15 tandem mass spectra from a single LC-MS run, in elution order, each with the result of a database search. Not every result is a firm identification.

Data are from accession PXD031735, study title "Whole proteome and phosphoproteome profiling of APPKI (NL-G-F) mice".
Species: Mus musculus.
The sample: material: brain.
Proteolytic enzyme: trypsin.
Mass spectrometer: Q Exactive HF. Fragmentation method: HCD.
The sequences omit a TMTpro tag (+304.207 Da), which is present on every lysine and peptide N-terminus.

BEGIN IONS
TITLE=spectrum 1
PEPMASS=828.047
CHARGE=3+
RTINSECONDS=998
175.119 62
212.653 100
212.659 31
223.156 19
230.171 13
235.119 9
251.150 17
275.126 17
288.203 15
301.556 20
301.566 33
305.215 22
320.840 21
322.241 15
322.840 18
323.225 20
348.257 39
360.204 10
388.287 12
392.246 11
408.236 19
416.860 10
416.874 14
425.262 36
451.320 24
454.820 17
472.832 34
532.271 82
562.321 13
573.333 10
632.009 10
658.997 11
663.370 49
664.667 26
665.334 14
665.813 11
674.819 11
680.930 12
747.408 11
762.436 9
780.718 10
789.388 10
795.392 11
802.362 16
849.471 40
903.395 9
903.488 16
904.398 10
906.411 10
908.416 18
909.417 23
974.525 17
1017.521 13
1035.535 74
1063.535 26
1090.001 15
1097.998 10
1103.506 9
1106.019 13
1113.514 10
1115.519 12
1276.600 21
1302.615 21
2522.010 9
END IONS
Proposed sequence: REEQTDT[Phospho]SDGESVTHHIR picked at isotope +1 (fair, 65%); REEQTDTS[Phospho]DGESVTHHIR picked at isotope +1 (speculative, 35%)
Localization is not certain.
Assignments for the leading candidate: y1 (175.119), y2 (288.203), y3 (425.262), y4 (562.321), y5 (663.370), y6 (762.436), y7 (849.471), y9 (1035.535), b3²⁺ (360.204), b6 (1063.535), b6²⁺ (532.271), y3-NH3 (408.236), y9-H2O (1017.521), b2-NH3 (573.333), b9-H3PO4²⁺ (674.819), cleaved tag (305.215)

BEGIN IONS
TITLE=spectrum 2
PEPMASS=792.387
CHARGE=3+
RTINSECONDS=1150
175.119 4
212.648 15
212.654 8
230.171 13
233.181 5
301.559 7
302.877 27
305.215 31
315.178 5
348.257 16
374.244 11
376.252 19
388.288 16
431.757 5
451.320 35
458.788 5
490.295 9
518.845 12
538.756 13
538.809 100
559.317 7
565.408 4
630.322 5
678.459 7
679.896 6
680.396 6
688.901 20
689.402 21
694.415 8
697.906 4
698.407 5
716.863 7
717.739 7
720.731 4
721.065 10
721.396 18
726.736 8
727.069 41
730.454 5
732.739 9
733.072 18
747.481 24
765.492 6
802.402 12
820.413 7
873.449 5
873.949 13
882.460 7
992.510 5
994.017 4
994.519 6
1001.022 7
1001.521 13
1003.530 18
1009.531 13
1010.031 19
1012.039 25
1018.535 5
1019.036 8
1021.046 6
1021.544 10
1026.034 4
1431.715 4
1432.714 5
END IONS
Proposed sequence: ANS[Phospho]QDSLASRDS[Phospho]ARK picked at isotope +1 (good, 90%)
Assignments: y1 (451.320), y3 (678.459), b1 (376.252), b2 (490.295), y4-H3PO4 (747.481), y4-H3PO4²⁺ (374.244), y5-H3PO4²⁺ (431.757), y10-H3PO4²⁺ (688.901), b3-H3PO4 (559.317), b5-H3PO4 (802.402), b11-H3PO4 (1431.715), a1 (348.257), ASR internal (315.178), cleaved tag (305.215), y10-H3PO4²⁺ iso1 (689.402), b11-H3PO4 iso1 (1432.714)

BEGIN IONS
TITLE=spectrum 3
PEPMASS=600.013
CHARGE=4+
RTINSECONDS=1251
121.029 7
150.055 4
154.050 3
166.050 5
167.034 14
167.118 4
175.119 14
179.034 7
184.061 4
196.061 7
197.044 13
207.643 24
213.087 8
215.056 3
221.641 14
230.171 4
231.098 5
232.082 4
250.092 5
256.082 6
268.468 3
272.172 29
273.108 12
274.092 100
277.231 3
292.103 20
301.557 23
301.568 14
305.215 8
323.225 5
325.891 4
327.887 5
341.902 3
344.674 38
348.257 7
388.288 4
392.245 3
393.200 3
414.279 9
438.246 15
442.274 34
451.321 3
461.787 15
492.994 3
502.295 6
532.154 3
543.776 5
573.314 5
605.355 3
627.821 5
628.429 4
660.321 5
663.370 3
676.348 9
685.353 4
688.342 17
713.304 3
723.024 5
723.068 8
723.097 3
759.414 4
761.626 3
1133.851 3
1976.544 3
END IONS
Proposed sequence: HMDPPPAPM[Oxidation]QDRS[Phospho]PS[Phospho]PR picked at isotope +1 (fair, 80%); anything else (speculative, 20%)
Assignments: y1 (175.119), y2 (272.172), b1 (442.274), b1²⁺ (221.641), b2 (573.314), b3 (688.342), b3²⁺ (344.674), b4²⁺ (393.200), y4-H3PO4 (438.246), a1 (414.279), cleaved tag (305.215)

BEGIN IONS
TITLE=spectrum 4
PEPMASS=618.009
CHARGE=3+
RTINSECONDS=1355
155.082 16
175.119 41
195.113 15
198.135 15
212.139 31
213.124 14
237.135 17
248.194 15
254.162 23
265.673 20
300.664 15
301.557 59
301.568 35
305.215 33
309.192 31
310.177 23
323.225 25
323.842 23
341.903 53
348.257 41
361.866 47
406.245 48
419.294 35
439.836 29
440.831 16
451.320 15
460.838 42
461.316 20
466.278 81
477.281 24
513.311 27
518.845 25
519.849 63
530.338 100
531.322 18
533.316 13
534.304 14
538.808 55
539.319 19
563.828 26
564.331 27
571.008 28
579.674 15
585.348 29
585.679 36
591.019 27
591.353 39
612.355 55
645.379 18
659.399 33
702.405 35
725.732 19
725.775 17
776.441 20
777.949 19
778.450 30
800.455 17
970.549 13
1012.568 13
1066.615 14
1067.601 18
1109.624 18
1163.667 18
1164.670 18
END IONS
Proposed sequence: RS[Phospho]PPGPGVPRPPPR picked at isotope +1 (good, 90%)
Assignments: y1 (175.119), y4 (466.278), y11²⁺ (563.828), y12²⁺ (612.355), b1 (461.316), y2-H2O (254.162), y6-NH3 (702.405), y10-NH3 (1012.568), y11-NH3 (1109.624), b2-H3PO4 (530.338), b2-H3PO4²⁺ (265.673), cleaved tag (305.215), y11²⁺ iso1 (564.331)

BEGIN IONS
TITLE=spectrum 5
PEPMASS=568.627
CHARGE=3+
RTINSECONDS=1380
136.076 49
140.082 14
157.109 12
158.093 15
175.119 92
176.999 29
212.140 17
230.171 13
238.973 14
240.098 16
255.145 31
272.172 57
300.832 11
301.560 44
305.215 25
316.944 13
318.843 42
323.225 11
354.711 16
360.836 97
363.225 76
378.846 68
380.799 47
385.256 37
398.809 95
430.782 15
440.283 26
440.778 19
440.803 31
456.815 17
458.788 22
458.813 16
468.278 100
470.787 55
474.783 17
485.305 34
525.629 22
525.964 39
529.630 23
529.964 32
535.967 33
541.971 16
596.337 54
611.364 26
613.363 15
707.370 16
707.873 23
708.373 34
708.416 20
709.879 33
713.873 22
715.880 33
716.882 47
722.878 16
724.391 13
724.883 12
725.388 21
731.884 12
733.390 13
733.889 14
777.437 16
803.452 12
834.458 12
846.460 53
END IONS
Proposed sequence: YQQSS[Phospho]PSRLPR picked at isotope +1 (fair, 75%); YQQS[Phospho]SPSRLPR picked at isotope +1 (speculative, 20%)
Localization is not certain.
Assignments for the leading candidate: y1 (175.119), y2 (272.172), y3 (385.256), y6²⁺ (363.225), b1 (468.278), b2 (596.337), b3 (724.391), y1-H2O (157.109), y1-NH3 (158.093), y2-NH3 (255.145), y5-NH3 (611.364), y6-NH3 (708.416), y6-NH3²⁺ (354.711), b3-NH3 (707.370), a1 (440.283), immonium Y (136.076), cleaved tag (305.215), b3-NH3 iso1 (708.373)

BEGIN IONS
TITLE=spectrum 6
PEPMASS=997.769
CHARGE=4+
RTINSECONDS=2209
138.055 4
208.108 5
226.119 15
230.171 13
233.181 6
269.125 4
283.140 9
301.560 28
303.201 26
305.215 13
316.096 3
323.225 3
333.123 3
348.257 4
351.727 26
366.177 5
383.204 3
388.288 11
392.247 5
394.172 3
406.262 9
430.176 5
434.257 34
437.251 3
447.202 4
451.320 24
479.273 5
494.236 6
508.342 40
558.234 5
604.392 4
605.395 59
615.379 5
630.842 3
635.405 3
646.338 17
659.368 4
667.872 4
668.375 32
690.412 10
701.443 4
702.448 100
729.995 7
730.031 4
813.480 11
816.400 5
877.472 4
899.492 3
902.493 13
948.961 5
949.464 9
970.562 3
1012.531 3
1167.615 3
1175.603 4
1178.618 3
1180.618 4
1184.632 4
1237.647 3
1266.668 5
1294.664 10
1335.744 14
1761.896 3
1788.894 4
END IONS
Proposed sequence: EPDSSKT[Phospho]PPQRPPPQGGPGQPQGM[Oxidation]QPPGK picked at isotope +2 (tentative, 60%); EPDS[Phospho]SKTPPQRPPPQGGPGQPQGM[Oxidation]QPPGK picked at isotope +2 (speculative, 15%); EPDSS[Phospho]KTPPQRPPPQGGPGQPQGM[Oxidation]QPPGK picked at isotope +2 (speculative, 15%)
Localization is not certain.
Assignments for the leading candidate: y1 (451.320), y2 (508.342), y3 (605.395), y3²⁺ (303.201), y4 (702.448), y4²⁺ (351.727), b1 (434.257), b3 (646.338), y5-NH3 (813.480), y7-CH4SO (970.562), b7-H3PO4 (1335.744), b7-H3PO4²⁺ (668.375), a1 (406.262), PQ internal (226.119), GGPG internal (269.125), PQG internal (283.140), QGM[Oxidation] internal (333.123), PQGM[Oxidation] internal (430.176), PPQR internal (479.273), PQGGPG internal (494.236), PQGM[Oxidation]Q internal (558.234), cleaved tag (305.215)

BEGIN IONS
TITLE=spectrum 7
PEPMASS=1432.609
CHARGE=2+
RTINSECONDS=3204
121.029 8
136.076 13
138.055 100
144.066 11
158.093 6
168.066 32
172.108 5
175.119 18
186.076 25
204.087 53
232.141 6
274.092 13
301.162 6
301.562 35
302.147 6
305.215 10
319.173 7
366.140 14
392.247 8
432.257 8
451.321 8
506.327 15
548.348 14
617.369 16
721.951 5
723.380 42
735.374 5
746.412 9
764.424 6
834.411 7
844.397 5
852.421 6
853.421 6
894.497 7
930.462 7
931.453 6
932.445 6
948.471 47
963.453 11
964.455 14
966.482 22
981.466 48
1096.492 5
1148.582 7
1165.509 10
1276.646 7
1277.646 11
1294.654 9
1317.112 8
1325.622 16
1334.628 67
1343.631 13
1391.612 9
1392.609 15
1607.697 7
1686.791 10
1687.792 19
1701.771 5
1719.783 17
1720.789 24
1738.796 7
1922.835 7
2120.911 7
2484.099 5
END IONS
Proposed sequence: SRSES[Phospho]DLSQPES[Phospho]DEEGYALSGR picked at isotope +1 (tentative, 50%); SRS[Phospho]ESDLSQPES[Phospho]DEEGYALSGR picked at isotope +1 (tentative, 40%); SRSESDLS[Phospho]QPES[Phospho]DEEGYALSGR picked at isotope +1 (speculative, 10%)
Localization is not certain.
Assignments for the leading candidate: y1 (175.119), y2 (232.141), y3 (319.173), y4 (432.257), y7 (723.380), y8 (852.421), y9 (981.466), y10 (1096.492), b1 (392.247), b2 (548.348), b4 (764.424), y1-NH3 (158.093), y3-H2O (301.162), y3-NH3 (302.147), y8-H2O (834.411), y9-H2O (963.453), y11-H3PO4 (1165.509), y13-H3PO4 (1391.612), y16-H3PO4 (1719.783), b3-H2O (617.369), b4-H2O (746.412), b6-H3PO4 (948.471), b8-H3PO4 (1148.582), b9-H3PO4 (1276.646), immonium Y (136.076), cleaved tag (305.215), y8 iso1 (853.421), y9-H2O iso1 (964.455), b9-H3PO4 iso1 (1277.646), y13-H3PO4 iso1 (1392.609), y16-H3PO4 iso1 (1720.789)

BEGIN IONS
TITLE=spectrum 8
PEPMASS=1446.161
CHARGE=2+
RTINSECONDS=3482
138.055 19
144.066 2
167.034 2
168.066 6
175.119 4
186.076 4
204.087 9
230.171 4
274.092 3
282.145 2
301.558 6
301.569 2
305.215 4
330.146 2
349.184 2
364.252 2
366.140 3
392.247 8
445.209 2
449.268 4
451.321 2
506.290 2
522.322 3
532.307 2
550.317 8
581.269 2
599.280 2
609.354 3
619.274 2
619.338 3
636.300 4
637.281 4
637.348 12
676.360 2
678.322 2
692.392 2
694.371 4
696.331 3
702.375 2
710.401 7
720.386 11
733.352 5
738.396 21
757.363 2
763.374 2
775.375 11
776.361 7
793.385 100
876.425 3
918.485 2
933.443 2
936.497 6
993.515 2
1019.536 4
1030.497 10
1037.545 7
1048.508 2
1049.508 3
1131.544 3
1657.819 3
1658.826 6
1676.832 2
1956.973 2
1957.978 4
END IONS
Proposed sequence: GSGFT[Phospho]VPGGTEELPEEEGGGGSSGRR picked at isotope +1 (fair, 80%); anything else (speculative, 20%)
Assignments: y1 (175.119), b2 (449.268), b3 (506.290), b6 (933.443), b7 (1030.497), cleaved tag (305.215)

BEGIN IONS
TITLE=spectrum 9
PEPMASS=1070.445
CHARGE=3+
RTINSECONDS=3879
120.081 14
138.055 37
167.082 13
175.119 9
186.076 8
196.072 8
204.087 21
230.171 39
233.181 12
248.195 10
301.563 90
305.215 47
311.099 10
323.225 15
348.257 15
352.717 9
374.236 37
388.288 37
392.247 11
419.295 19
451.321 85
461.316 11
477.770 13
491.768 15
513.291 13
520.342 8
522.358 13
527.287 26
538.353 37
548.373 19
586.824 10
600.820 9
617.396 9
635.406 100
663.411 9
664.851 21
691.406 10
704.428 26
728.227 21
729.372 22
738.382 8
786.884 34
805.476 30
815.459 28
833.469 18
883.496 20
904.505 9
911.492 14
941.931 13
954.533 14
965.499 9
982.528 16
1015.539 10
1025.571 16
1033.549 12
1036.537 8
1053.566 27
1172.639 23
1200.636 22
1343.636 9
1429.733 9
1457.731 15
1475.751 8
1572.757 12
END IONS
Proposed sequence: RTEGYAAFQEDS[Phospho]S[Phospho]GDEAES[Phospho]PSK (good, 95%)
Assignments: y1 (451.321), y2 (538.353), y3 (635.406), b1 (461.316), b3 (691.406), b5 (911.492), b6 (982.528), b6²⁺ (491.768), b7 (1053.566), b7²⁺ (527.287), b8 (1200.636), b8²⁺ (600.820), b9²⁺ (664.851), b10 (1457.731), b10²⁺ (729.372), b11 (1572.757), b11²⁺ (786.884), y2-H2O (520.342), y3-H2O (617.396), y4-H3PO4 (704.428), y4-H3PO4²⁺ (352.717), y5-H3PO4 (833.469), y6-H3PO4 (904.505), y7-H3PO4 (1033.549), b6-NH3 (965.499), b7-NH3 (1036.537), a3 (663.411), a5 (883.496), a6 (954.533), a7 (1025.571), a8 (1172.639), a10 (1429.733), immonium F (120.081), cleaved tag (305.215)

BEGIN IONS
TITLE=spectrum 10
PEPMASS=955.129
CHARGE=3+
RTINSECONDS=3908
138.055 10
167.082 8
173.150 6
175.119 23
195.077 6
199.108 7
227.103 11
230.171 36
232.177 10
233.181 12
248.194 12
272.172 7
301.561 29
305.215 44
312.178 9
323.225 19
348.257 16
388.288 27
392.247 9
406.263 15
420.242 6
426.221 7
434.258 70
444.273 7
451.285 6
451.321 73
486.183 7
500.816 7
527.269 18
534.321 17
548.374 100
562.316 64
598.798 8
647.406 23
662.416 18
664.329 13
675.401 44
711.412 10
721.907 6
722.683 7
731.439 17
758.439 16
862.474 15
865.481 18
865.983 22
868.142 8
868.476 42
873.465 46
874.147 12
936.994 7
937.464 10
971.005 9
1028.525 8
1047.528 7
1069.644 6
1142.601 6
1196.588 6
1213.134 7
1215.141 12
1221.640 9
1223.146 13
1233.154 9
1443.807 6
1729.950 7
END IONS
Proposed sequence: EQLM[Oxidation]N[Deamidated]S[Phospho]S[Phospho]LGSGTASLRSNPK picked at isotope +1 (tentative, 45%); EQLM[Oxidation]NS[Phospho]SLGSGTASLRS[Phospho]NPK picked at isotope +2 (speculative, 10%); EQLM[Oxidation]NSSLGSGTAS[Phospho]LRS[Phospho]NPK picked at isotope +2 (speculative, 5%); EQLM[Oxidation]NSS[Phospho]LGSGTASLRS[Phospho]NPK picked at isotope +2 (speculative, 5%); anything else (speculative, 35%)
Assignments for the leading candidate: y1 (451.321), y2 (548.374), y3 (662.416), y11²⁺ (711.412), b1 (434.258), b2 (562.316), b3 (675.401), b5 (937.464), y4-H2O (731.439), y5-H2O²⁺ (444.273), y6-H2O²⁺ (500.816), b4-CH4SO (758.439), b5-CH4SO (873.465), a1 (406.263), a2 (534.321), a3 (647.406), cleaved tag (305.215)

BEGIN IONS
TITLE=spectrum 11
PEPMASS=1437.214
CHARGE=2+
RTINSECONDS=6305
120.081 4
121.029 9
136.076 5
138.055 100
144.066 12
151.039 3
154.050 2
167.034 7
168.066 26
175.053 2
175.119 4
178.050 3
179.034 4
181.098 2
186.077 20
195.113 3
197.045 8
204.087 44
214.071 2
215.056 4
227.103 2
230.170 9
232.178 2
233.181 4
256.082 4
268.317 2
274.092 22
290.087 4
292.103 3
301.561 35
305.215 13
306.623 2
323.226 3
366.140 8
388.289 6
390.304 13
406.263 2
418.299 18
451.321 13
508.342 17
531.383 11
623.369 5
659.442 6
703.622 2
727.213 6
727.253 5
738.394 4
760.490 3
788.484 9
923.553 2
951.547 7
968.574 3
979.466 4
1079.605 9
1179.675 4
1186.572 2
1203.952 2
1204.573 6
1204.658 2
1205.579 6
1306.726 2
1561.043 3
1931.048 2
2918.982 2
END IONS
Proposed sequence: ILQEYQVQYTPQGDS[Phospho]DDGK picked at isotope +1 (good, 85%); ILQEYQVQYT[Phospho]PQGDSDDGK picked at isotope +1 (speculative, 5%)
Localization is not certain.
Assignments for the leading candidate: y1 (451.321), y2 (508.342), y3 (623.369), y4 (738.394), b1 (418.299), b2 (531.383), b3 (659.442), b4 (788.484), b5 (951.547), b6 (1079.605), b8 (1306.726), y7-H3PO4 (979.466), y9-H3PO4 (1204.573), a1 (390.304), a4 (760.490), a5 (923.553), immonium Y (136.076), cleaved tag (305.215), y9-H3PO4 iso1 (1205.579)

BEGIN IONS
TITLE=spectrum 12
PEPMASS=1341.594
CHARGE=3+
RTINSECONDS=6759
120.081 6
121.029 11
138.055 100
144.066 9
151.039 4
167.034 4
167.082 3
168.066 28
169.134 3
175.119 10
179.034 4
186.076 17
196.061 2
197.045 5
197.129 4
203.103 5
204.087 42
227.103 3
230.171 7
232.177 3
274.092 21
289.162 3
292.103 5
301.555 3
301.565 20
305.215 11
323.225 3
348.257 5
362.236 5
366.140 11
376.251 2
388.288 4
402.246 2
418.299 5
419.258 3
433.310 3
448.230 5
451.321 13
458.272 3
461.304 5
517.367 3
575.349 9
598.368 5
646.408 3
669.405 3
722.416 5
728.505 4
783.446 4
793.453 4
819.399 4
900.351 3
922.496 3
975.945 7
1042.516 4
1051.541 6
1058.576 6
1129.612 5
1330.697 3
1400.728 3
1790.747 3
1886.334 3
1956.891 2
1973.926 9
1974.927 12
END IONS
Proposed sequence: GVNFAEEPMRSDS[Phospho]EN[Deamidated]GEEEEAAEAGAFNAPVINR picked at isotope +1 (good, 90%)
Assignments: y1 (175.119), y2 (289.162), y3 (402.246), y5 (598.368), y6 (669.405), y7 (783.446), y10 (1058.576), y11 (1129.612), y14 (1400.728), y19 (1973.926), b1 (362.236), b2 (461.304), b3 (575.349), b4 (722.416), b5 (793.453), b6 (922.496), b7 (1051.541), b12²⁺ (819.399), y19-NH3 (1956.891), b15-H3PO4²⁺ (975.945), a2 (433.310), immonium F (120.081), cleaved tag (305.215), y19 iso1 (1974.927)

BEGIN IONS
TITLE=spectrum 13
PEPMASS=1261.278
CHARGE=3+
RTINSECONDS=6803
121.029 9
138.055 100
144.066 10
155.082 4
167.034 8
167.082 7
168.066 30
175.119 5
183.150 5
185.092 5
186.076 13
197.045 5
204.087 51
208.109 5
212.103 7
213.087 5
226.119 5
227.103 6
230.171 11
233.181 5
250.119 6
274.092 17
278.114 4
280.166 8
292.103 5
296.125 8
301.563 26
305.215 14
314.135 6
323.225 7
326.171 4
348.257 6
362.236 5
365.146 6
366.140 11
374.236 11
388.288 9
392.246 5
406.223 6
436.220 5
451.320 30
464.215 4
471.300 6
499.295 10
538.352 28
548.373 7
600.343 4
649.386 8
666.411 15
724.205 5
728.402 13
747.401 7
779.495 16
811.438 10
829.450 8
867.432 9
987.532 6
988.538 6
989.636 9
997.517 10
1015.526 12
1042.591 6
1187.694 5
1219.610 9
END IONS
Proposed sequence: GHTQTWPDTSS[Phospho]PEVMQTQVES[Phospho]PLLQSK picked at isotope +2 (tentative, 40%); GHTQTWPDTSSPEVMQT[Phospho]QVES[Phospho]PLLQSK picked at isotope +2 (speculative, 15%); GHTQTWPDTS[Phospho]SPEVMQTQVES[Phospho]PLLQSK picked at isotope +2 (speculative, 10%); GHTQTWPDT[Phospho]SSPEVMQTQVES[Phospho]PLLQSK picked at isotope +2 (speculative, 10%); anything else (speculative, 25%)
Localization is not certain.
Assignments for the leading candidate: y1 (451.320), y2 (538.352), y3 (666.411), y4 (779.495), y6 (989.636), b1 (362.236), b2 (499.295), b3 (600.343), b4 (728.402), b5 (829.450), b6 (1015.526), y3-NH3 (649.386), y8-H3PO4 (1187.694), b5-H2O (811.438), b5-H2O²⁺ (406.223), b6-H2O (997.517), a2 (471.300), a6 (987.532), PDT-H2O internal (296.125), PDT internal (314.135), PEV internal (326.171), cleaved tag (305.215), a6 iso1 (988.538)

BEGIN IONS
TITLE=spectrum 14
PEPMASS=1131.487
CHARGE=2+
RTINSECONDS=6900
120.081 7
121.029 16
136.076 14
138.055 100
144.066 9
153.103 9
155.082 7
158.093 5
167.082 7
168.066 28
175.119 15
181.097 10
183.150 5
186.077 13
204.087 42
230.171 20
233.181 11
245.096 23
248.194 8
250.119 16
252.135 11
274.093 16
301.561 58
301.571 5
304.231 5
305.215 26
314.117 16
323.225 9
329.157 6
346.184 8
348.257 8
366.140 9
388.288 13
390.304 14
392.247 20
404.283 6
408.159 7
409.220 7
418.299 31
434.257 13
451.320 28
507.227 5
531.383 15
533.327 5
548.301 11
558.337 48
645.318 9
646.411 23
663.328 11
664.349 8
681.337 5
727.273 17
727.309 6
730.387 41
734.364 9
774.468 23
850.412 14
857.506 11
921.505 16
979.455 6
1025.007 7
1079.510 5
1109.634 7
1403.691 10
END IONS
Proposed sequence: SSSDALS[Phospho]AS[Phospho]FN[Deamidated]GDVLGNR (fair, 65%); anything else (speculative, 35%)
Assignments: y1 (175.119), y3 (346.184), y5 (558.337), y7 (730.387), b1 (392.247), b4 (681.337), y1-NH3 (158.093), y3-NH3 (329.157), b3-H2O (548.301), b4-H2O (663.328), b5-H2O (734.364), immonium F (120.081), cleaved tag (305.215)

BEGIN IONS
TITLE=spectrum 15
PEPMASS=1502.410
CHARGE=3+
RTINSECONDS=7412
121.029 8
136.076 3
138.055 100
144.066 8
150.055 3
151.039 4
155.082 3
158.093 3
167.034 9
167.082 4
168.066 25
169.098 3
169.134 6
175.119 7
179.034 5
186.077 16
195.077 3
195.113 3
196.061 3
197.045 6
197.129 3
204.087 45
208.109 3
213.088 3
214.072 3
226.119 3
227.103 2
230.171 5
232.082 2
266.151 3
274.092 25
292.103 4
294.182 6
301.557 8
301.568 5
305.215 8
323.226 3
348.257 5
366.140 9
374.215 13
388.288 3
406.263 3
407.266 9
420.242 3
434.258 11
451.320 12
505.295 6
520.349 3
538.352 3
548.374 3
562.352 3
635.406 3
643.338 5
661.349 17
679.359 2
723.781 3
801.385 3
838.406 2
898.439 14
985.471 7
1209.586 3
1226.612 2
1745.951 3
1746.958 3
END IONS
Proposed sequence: EASSPPT[Phospho]HIQLQEEM[Oxidation]EPVEGPAPPVLIQLSPPNTDAGAR picked at isotope +2 (fair, 70%); EASS[Phospho]PPTHIQLQEEM[Oxidation]EPVEGPAPPVLIQLSPPNTDAGAR picked at isotope +2 (speculative, 15%); anything else (speculative, 15%)
Localization is not certain.
Assignments for the leading candidate: y1 (175.119), y4 (374.215), y8 (801.385), y9 (898.439), y10 (985.471), y12 (1226.612), y17 (1745.951), b1 (434.258), b2 (505.295), b4 (679.359), y1-NH3 (158.093), y12-NH3 (1209.586), b4-H2O (661.349), a1 (406.263), cleaved tag (305.215), y17 iso1 (1746.958)